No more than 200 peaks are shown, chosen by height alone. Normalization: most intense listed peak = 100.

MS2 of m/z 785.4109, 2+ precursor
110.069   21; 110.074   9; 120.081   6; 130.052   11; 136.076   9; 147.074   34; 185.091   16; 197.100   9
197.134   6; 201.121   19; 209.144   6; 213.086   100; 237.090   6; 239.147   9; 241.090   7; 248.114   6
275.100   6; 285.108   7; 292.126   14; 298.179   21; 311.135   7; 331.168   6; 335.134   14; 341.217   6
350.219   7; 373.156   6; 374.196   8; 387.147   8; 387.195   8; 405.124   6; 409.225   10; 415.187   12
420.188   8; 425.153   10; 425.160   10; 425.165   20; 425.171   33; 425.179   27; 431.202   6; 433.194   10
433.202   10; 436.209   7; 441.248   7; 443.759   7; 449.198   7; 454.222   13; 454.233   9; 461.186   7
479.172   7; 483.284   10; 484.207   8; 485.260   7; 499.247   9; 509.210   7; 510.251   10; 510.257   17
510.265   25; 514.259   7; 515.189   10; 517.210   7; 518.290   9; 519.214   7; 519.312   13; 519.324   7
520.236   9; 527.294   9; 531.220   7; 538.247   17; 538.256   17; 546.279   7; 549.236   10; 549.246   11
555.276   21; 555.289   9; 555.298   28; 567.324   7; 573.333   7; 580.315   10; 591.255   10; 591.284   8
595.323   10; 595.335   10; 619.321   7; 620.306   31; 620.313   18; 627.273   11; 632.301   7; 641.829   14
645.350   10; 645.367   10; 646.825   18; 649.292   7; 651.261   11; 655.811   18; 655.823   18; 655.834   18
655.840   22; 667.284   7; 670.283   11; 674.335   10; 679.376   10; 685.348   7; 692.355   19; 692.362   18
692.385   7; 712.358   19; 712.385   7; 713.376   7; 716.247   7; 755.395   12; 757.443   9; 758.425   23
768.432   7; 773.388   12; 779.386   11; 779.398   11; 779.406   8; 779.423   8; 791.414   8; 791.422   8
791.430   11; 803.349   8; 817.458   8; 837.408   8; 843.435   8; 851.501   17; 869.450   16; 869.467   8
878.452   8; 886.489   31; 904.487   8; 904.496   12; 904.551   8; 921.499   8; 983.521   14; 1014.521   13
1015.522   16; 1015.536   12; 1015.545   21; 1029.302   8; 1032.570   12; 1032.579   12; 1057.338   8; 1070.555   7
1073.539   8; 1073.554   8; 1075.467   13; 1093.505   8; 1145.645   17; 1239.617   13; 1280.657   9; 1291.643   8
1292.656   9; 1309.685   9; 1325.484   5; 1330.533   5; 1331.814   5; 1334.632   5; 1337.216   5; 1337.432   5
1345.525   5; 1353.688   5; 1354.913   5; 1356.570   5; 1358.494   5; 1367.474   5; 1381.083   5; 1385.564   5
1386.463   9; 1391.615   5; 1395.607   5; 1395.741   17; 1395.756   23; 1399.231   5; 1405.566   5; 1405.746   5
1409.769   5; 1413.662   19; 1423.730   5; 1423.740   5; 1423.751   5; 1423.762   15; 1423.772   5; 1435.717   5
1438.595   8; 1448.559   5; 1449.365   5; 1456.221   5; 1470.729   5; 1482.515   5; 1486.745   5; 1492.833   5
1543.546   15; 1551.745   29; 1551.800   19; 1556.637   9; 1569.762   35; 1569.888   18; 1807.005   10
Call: (-17.03)-QTPDIQLVHHSAIQ (secure)
Modifications: cyclisation to pyroglutamate on the N-terminus | Chemical formula: C69H108N20O22 | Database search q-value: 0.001 | Observed mass: 1568.807 Da | Order taken from the database: Q1-T2, P3-D4, H10-S11
Assigned peaks: 110.069 -> imm. H, 130.052 -> y1-NH3, 147.074 -> y1, 185.091 -> a2, 213.086 -> b2, 292.126 -> b3-H2O, 341.217 -> internal QLV, 350.219 -> internal LVH, 374.196 -> internal VHH, 387.195 -> y7-H2O++, 409.225 -> internal HSAI, 425.165 -> b4, 433.194 -> internal HHSA, 443.759 -> y8-H2O++, 454.233 -> internal PDIQ, 499.247 -> b9-H2O++, 510.257 -> a5, 520.236 -> b5-H2O, 538.247 -> b5, 538.256 -> y5-NH3, 555.289 -> y5, 573.333 -> y10++, 620.306 -> b11++, 646.825 -> b12-H2O++, 649.292 -> b6-NH3, 655.823 -> b12++, 674.335 -> y6-H2O, 679.376 -> y12++, 692.355 -> y6, 712.358 -> b13++, 773.388 -> y7-H2O, 779.398 -> b7, 791.430 -> y7, 878.452 -> b8, 886.489 -> y8-H2O, 904.496 -> y8, 1014.521 -> y9-H2O, 1015.522 -> b9, 1015.536 -> y9-H2O 13C, 1032.570 -> y9, 1145.645 -> y10, 1239.617 -> b11, 1292.656 -> b12-H2O, 1395.741 -> a13, 1405.746 -> b13-H2O, 1423.762 -> b13

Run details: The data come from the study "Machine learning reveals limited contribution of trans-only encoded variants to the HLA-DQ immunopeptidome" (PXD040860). Sample origin: Homo sapiens. Enzyme field: none; sample not digested. Tandem mass spectra were obtained on TripleTOF 5600.